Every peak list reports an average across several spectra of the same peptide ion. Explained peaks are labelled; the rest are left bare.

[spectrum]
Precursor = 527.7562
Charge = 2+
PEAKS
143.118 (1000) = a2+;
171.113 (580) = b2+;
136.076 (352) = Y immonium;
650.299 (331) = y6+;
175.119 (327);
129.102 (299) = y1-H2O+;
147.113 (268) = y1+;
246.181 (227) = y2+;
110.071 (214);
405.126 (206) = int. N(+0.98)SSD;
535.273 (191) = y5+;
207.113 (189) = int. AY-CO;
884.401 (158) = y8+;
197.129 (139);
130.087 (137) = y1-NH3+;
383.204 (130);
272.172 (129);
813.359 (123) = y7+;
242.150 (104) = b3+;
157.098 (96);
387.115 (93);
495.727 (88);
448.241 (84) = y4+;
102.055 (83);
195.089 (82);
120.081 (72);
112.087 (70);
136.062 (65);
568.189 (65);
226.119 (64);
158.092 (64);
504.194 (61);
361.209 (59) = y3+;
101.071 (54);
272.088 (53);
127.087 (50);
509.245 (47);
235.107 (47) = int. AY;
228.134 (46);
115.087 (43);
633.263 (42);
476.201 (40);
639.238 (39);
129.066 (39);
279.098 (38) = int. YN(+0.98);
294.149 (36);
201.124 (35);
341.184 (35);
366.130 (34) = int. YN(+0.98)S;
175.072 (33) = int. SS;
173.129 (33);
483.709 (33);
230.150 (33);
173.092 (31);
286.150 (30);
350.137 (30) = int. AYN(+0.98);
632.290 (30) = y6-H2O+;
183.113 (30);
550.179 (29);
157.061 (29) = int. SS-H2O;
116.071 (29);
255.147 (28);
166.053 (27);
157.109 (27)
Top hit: AVAYN(+0.98)SSDVK
Certainty: 99%
Alternative assignments: -
Mods: deamidation on N5 | Calculated monoisotopic mass: 1053.4979 Da | Cleavages seen: 8 of 9 | Protein: Chaperone protein Skp (skp, P0AEU7) | Location: 141-150 | Protein's organism: Escherichia coli

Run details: The sample was prepared from Escherichia coli. Fragmentation technique: HCD.